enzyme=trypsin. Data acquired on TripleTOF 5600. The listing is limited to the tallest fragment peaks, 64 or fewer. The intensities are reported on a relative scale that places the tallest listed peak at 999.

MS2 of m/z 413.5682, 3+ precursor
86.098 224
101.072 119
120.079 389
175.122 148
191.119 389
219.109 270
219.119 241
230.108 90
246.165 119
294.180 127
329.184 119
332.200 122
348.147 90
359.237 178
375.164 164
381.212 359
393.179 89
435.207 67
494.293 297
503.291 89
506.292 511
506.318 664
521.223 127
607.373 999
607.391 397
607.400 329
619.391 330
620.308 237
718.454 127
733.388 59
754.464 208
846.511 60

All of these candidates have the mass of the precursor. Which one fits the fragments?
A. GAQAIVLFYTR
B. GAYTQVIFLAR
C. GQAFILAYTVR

B
Compare the matched b and y ions: 1 for A, 9 for B and 1 for C.

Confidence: secure
Identified fragments:
* 86.098 = imm(L/I)
* 101.072 = a2
* 120.079 = imm(F)
* 175.122 = y1
* 329.184 = TQV internal
* 359.237 = y3
* 375.164 = b4-H2O
* 393.179 = b4
* 506.318 = y4
* 619.391 = y5
* 620.308 = b6
* 718.454 = y6
* 733.388 = b7
* 846.511 = y7